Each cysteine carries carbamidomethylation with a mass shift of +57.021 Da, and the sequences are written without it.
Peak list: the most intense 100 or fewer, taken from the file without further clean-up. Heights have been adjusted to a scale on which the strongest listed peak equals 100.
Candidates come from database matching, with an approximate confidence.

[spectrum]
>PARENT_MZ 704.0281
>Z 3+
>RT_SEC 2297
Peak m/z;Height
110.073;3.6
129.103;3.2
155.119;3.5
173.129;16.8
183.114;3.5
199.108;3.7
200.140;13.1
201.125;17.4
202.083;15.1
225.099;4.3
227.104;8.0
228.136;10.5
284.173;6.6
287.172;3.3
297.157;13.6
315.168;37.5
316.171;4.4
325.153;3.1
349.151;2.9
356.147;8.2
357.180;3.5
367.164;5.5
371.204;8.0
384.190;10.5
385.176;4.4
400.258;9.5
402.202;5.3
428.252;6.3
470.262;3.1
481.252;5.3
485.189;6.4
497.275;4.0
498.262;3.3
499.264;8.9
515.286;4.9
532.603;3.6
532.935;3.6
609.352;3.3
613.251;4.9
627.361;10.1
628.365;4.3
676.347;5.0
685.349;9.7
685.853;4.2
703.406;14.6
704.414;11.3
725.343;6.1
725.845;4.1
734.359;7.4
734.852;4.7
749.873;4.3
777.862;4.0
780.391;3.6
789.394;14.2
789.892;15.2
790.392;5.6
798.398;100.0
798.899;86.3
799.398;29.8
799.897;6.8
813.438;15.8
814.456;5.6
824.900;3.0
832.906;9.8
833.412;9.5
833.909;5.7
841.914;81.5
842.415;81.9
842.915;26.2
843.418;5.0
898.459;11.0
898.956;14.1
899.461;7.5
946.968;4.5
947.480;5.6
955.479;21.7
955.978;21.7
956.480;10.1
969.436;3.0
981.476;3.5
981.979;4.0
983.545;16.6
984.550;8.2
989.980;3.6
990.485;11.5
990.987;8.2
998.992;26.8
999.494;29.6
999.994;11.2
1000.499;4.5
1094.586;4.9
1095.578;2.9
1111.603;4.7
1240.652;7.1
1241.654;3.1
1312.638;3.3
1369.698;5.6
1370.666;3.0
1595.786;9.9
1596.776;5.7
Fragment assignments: 284.173 y(2) | 371.204 y(3) | 499.264 y(4) | 627.361 y(5) | 813.438 y(6) | 983.545 y(8) | 1111.603 y(9) | 1240.652 y(10) | 1369.698 y(11) | 685.349 y(11)++ | 749.873 y(12)++ | 1595.786 y(13) | 798.398 y(13)++ | 841.914 y(14)++ | 898.459 y(15)++ | 955.479 y(16)++ | 998.992 y(17)++ | 201.125 b(2) | 315.168 b(3) | 428.252 b(4) | 515.286 b(5) | 129.103 y(1)-H2O | 481.252 y(4)-H2O | 609.352 y(5)-H2O | 1094.586 y(9)-NH3 | 676.347 y(11)-H2O++ | 789.394 y(13)-H2O++ | 789.892 y(13)-NH3++ | 832.906 y(14)-H2O++ | 946.968 y(16)-NH3++ | 989.980 y(17)-H2O++ | 990.485 y(17)-NH3++ | 183.114 b(2)-H2O | 297.157 b(3)-H2O | 497.275 b(5)-H2O | 498.262 b(5)-NH3 | 173.129 a(2) | 287.172 a(3) | 400.258 a(4) | 199.108 int PE-CO | 200.140 int NL-CO | 202.083 int SN | 225.099 int SH | 227.104 int PE | 228.136 int NL | 356.147 int PEE | 402.202 int SNLS | 485.189 int PEEE | 613.251 int PEEEQ | 110.073 imm. H | 316.171 b(3) isotope | 628.365 y(5) isotope | 685.853 y(11)++ isotope | 790.392 y(13)-NH3++ isotope | 798.899 y(13)++ isotope | 799.398 y(13)++ 2nd isotope | 799.897 y(13)++ 3rd isotope | 833.412 y(14)-H2O++ isotope | 833.909 y(14)-H2O++ 2nd isotope | 842.415 y(14)++ isotope | 842.915 y(14)++ 2nd isotope | 843.418 y(14)++ 3rd isotope | 898.956 y(15)++ isotope | 899.461 y(15)++ 2nd isotope | 955.978 y(16)++ isotope | 956.480 y(16)++ 2nd isotope | 984.550 y(8) isotope | 990.987 y(17)-NH3++ isotope | 999.494 y(17)++ isotope | 999.994 y(17)++ 2nd isotope | 1000.499 y(17)++ 3rd isotope | 1241.654 y(10) isotope
First choice: ISNLSPEEEQGLWKQSHK [near certain]
Calculated monoisotopic mass: 2109.0491 Da
Precursor error: +6.3 ppm
Share of listed intensity explained: 88%
Bond coverage: 15 of 17
Protein match: Protein FAM76B (FAM76B, Q5HYJ3)
Position in protein: 189-206
Species: Homo sapiens
Precursor neutral mass: 2109.062 Da
Order not shown by the fragments: G11-L12, H17-K18

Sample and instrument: Species sampled: Homo sapiens. The digesting enzyme was trypsin. Fragment ions were generated by HCD.